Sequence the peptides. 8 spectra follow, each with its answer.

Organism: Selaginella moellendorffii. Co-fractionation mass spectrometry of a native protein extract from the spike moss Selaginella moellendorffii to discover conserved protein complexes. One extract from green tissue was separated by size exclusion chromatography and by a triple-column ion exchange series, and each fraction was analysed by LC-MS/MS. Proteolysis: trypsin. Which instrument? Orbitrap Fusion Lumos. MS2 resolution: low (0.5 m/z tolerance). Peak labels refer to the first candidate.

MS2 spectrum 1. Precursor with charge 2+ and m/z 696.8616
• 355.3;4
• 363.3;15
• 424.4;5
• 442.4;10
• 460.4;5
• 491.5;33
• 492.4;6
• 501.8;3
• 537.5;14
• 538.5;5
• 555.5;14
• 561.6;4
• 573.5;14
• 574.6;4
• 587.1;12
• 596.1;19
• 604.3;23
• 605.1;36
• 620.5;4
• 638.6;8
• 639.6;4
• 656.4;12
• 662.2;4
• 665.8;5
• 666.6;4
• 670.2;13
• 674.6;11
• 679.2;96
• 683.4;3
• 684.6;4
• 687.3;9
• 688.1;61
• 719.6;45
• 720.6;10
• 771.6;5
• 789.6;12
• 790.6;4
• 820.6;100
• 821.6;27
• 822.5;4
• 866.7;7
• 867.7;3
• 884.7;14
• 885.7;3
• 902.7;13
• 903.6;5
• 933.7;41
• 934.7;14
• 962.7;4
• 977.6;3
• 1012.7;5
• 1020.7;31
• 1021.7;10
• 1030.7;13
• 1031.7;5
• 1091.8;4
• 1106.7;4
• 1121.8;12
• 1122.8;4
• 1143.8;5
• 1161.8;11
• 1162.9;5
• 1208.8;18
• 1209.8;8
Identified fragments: y3 +MGR = 363.3 | y4 +Q = 491.5 | y6 +DI = 719.6 | y7 +T = 820.6 | y8 +L = 933.7 | y9 +S = 1020.7 | y10 +T = 1121.8 | y10++ = 561.6 | y11 +S = 1208.8 | y11++ = 605.1 | b5 = 460.4 | b6 +L = 573.5 | b7 +T = 674.6 | b8 +D = 789.6 | b9 +I = 902.7 | b10 +Q = 1030.7 | b11 +M = 1161.8 | y11-H2O++ = 596.1 | b4-H2O = 355.3 | b5-H2O = 442.4 | b6-H2O = 555.5 | b8-H2O = 771.6 | b9-H2O = 884.7 | b10-H2O = 1012.7 | b11-H2O = 1143.8 | parent-H2O++ = 688.1 | y4 M+1 = 492.4 | b6 M+1 = 574.6 | y6 M+1 = 720.6 | b8 M+1 = 790.6 | y7 M+1 = 821.6 | b9-H2O M+1 = 885.7 | b9 M+1 = 903.6 | y8 M+1 = 934.7 | y9 M+1 = 1021.7 | b10 M+1 = 1031.7 | y10 M+1 = 1122.8 | b11 M+1 = 1162.9 | y11 M+1 = 1209.8
Peptide matches:
1. ALSTSLTDIQMGR, near certain
Elemental formula: C57H101N17O21S
Precursor error: +0.6 ppm
Cleavages seen: 10 of 12
Neutral mass: 1391.709 Da
Order taken from the database: A1-L2, G12-R13

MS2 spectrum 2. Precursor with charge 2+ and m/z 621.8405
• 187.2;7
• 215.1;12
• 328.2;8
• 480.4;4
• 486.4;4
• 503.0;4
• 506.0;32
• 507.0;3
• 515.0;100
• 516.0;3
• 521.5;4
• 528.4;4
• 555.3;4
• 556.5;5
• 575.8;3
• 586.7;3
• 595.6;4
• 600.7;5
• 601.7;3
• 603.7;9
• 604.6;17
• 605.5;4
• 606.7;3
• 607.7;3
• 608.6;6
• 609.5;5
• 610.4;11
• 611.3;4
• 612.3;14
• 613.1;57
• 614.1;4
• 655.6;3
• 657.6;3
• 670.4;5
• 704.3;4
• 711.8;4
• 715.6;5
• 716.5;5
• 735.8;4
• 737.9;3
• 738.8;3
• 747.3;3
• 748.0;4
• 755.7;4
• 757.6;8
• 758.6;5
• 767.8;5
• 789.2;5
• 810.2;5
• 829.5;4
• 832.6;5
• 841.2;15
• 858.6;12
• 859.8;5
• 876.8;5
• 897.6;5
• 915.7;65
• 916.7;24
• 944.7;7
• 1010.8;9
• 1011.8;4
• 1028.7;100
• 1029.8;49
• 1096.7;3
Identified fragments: y4 = 480.4 | y6 +NY = 757.6 | y7 +T = 858.6 | y8 +G = 915.7 | y9 +I = 1028.7 | y9++ = 515.0 | b2 +TI = 215.1 | b5 +IGT = 486.4 | b6 +N = 600.7 | b10 = 1096.7 | y8-H2O = 897.6 | y9-H2O = 1010.8 | y9-H2O++ = 506.0 | a2 = 187.2 | parent-H2O++ = 613.1 | y6 M+1 = 758.6 | y7 M+1 = 859.8 | y8 M+1 = 916.7 | y9 M+1 = 1029.8
Peptide matches:
1. TIIGTNYYGLK, near certain
Elemental formula: C58H91N13O17
Precursor error: +0.7 ppm
Cleavages seen: 7 of 10
Neutral mass: 1241.666 Da
Order taken from the database: T1-I2, Y8-L10

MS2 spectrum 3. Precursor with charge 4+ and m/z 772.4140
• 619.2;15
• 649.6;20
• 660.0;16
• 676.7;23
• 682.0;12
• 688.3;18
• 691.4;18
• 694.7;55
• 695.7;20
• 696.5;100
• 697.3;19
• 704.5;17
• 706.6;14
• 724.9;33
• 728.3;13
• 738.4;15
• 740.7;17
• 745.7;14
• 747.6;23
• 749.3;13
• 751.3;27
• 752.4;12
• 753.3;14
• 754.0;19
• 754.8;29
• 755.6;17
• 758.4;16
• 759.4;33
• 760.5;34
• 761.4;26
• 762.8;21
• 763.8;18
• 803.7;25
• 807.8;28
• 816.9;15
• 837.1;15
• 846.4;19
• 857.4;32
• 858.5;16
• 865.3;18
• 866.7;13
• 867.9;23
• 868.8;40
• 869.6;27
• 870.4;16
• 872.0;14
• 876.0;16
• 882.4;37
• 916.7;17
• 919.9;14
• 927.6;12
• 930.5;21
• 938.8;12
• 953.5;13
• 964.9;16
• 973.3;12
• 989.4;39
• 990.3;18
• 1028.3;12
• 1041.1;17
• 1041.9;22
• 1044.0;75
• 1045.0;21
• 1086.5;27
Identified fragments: b15++ = 857.4
Peptide matches:
1. TLNQVVYFRPPANIVSQNEIVELWEK, very likely
Elemental formula: C142H220N36O41
Precursor error: +1.0 ppm
Cleavages seen: 1 of 25
Neutral mass: 3085.627 Da
Order taken from the database: T1-V15, S16-K26

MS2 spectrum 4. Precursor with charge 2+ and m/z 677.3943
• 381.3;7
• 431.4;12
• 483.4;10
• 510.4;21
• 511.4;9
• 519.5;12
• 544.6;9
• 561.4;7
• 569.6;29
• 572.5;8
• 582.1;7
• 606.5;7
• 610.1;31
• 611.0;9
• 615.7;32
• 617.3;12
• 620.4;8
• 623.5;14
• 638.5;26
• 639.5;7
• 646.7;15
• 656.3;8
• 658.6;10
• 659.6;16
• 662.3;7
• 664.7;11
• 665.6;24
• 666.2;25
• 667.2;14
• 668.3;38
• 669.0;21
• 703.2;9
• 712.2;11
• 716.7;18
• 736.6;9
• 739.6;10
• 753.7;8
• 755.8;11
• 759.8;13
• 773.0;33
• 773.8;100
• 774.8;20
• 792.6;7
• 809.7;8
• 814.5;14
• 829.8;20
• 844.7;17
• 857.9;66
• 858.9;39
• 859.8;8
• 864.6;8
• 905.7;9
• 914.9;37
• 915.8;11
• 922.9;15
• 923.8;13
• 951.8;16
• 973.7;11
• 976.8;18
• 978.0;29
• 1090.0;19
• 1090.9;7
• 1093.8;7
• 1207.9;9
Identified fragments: y4 = 431.4 | y5 +L = 544.6 | y6 +A = 615.7 | y7 +T = 716.7 | y8 +L = 829.8 | y9 +F = 976.8 | y10 +L = 1090.0 | b5 = 638.5 | b6 +T = 739.6 | b10 = 1093.8 | b11 +N = 1207.9 | b7-H2O = 792.6 | b8-H2O = 905.7 | parent-H2O++ = 668.3 | b5 M+1 = 639.5 | y10 M+1 = 1090.9
Peptide matches:
1. TYLFLTALGINK, near certain
Elemental formula: C65H104N14O17
Precursor error: +2.7 ppm
Cleavages seen: 9 of 11
Neutral mass: 1352.774 Da
Order taken from the database: T1-Y2, G9-I10

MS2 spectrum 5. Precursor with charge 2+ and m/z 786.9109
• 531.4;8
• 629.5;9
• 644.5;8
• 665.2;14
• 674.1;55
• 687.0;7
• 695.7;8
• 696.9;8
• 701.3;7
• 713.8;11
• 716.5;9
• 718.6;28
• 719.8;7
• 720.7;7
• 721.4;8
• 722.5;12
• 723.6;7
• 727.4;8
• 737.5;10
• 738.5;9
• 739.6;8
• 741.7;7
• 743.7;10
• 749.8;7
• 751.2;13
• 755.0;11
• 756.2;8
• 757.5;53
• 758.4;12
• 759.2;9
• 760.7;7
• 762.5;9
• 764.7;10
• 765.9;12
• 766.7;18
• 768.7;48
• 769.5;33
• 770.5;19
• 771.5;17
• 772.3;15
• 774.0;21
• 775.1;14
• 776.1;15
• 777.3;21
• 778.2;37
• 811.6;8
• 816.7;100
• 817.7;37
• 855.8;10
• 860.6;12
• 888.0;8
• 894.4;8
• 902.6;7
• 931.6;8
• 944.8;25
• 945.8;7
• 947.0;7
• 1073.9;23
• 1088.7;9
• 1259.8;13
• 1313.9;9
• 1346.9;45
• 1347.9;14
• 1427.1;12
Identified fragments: y8 = 816.7 | y9 +Q = 944.8 | y10 +E = 1073.9 | y12 +GE = 1259.8 | y13 +S = 1346.9 | y13++ = 674.1 | b6 = 629.5 | b7 +Q = 757.5 | b13 = 1313.9 | b14 +L = 1427.1 | parent-H2O++ = 778.2 | b7 M+1 = 758.4 | y8 M+1 = 817.7 | y9 M+1 = 945.8 | y13 M+1 = 1347.9
Peptide matches:
1. IISGEEQPDSGTVLK, near certain
Elemental formula: C67H113N17O26
Precursor error: +1.9 ppm
Cleavages seen: 7 of 14
Neutral mass: 1571.807 Da
Order taken from the database: G4-E5, P8-V13

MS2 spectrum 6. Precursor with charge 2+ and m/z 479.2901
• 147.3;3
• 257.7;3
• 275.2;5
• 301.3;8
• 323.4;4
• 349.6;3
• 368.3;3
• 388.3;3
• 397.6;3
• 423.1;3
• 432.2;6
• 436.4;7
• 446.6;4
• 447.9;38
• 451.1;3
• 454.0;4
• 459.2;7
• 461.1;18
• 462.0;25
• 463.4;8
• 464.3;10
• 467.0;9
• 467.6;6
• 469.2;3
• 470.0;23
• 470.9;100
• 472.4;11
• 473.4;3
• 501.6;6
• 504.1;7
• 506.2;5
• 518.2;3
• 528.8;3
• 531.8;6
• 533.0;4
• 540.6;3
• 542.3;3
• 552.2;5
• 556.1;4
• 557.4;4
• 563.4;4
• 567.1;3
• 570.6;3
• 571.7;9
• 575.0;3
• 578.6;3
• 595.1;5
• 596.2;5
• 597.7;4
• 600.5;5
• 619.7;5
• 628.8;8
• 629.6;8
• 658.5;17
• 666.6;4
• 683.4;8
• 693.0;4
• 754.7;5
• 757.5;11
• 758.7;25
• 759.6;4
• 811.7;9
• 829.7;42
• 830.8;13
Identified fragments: y1 +K = 147.3 | y5 = 501.6 | y7 +EQ = 758.7 | y8 +A = 829.7 | b5 = 570.6 | b6 +I = 683.4 | b7 +A = 754.7 | b8 +G = 811.7 | b6-NH3 = 666.6 | a3 = 301.3 | y7 M+1 = 759.6 | y8 M+1 = 830.8
Peptide matches:
1. KAEQIIAGK, near certain
Elemental formula: C42H76N12O13
Precursor error: +0.2 ppm
Cleavages seen: 7 of 8
Neutral mass: 956.566 Da
Order taken from the database: E3-Q4

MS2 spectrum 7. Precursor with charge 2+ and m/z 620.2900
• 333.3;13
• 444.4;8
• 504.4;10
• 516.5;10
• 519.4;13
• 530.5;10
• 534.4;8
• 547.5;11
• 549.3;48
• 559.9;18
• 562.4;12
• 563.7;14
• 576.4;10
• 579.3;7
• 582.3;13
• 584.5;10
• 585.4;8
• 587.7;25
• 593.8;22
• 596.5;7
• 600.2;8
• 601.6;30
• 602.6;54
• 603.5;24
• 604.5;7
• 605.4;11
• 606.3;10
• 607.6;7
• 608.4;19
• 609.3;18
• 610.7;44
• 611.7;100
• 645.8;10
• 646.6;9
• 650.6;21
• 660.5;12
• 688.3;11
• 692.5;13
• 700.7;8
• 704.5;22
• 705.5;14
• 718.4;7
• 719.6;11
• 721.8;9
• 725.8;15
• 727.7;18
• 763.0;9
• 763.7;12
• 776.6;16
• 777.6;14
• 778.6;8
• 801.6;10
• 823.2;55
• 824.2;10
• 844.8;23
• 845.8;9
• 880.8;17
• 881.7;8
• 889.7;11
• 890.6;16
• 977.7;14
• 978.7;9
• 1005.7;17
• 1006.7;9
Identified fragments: y3 +SAR = 333.3 | y4 +W = 519.4 | y6 +VT = 719.6 | y7 +G = 776.6 | y8 +N = 890.6 | y9 +D = 1005.7 | b7-NH3 = 704.5 | parent-H2O++ = 611.7 | y9 M+1 = 1006.7
Peptide matches:
1. SFDNGVTWSAR, near certain
Elemental formula: C54H78N16O18
Precursor error: -2.1 ppm
Cleavages seen: 6 of 10
Neutral mass: 1238.565 Da
Order taken from the database: S1-F2, V6-T7, S9-R11

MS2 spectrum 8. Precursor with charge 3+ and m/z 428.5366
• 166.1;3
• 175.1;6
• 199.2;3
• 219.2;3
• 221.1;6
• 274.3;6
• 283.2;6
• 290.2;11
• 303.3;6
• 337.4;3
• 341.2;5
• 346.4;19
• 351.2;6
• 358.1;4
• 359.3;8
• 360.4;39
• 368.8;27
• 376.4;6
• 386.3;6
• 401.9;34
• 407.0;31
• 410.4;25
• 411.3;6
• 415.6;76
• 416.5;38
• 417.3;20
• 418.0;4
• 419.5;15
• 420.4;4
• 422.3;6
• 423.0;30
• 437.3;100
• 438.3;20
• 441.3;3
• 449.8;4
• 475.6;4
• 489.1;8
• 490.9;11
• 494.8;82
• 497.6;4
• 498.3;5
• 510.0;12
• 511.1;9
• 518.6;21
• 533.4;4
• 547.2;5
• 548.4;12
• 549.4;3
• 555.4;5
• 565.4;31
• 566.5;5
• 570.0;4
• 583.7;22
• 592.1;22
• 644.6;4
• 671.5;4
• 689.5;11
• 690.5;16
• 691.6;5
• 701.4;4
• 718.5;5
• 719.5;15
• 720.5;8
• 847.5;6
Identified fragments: y1 +R = 175.1 | y2 +D = 290.2 | y3 +F = 437.3 | y4 +Q = 565.4 | y4++ = 283.2 | y5++ +W = 376.4 | y6++ +F = 449.8 | y7++ +H = 518.6 | y8++ +F = 592.1 | b3 +TFH = 386.3 | b4 +F = 533.4 | b5 +W = 719.5 | b5++ = 360.4 | b6 +Q = 847.5 | b8++ +FD = 555.4 | y4-NH3 = 548.4 | b5-H2O = 701.4 | b6-H2O++ = 415.6 | y3 M+1 = 438.3 | y4-NH3 M+1 = 549.4 | y4 M+1 = 566.5 | b5 M+1 = 720.5
Peptide matches:
1. TFHFWQFDR, near certain
Elemental formula: C63H78N16O14
Precursor error: -0.3 ppm
Cleavages seen: 8 of 8
Neutral mass: 1282.588 Da
Order taken from the database: none